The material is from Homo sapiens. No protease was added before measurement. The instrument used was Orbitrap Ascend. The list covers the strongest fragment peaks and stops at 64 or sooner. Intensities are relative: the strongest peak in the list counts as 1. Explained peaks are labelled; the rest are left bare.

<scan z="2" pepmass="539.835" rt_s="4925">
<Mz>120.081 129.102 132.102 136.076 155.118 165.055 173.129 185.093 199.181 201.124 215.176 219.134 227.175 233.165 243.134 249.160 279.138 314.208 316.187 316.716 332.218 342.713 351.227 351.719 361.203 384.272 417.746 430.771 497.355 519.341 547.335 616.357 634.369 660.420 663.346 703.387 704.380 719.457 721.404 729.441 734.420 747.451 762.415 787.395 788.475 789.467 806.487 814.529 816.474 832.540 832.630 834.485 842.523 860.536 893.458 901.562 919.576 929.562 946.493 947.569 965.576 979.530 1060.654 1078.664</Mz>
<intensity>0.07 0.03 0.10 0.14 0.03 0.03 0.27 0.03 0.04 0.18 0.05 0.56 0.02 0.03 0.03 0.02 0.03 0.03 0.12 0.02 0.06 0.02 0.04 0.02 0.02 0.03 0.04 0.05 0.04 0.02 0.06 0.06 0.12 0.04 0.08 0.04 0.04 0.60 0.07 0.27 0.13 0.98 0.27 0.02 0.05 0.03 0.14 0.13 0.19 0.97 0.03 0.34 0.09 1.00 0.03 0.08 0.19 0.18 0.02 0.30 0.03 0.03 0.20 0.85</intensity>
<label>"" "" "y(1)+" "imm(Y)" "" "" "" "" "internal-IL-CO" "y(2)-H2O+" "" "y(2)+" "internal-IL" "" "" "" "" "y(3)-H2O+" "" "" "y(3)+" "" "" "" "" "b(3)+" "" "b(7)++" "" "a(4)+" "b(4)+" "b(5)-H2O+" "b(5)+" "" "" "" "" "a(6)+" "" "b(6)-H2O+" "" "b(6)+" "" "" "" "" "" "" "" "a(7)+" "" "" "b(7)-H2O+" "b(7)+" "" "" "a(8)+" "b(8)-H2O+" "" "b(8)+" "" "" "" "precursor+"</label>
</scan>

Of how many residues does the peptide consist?
The peptide is 9 residues long.

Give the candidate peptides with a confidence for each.
RKVYSILSL [99%]

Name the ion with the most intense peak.
For m/z 860.536, the assignment is b(7)+: the first 7 residues (RKVYSIL), charge 1+.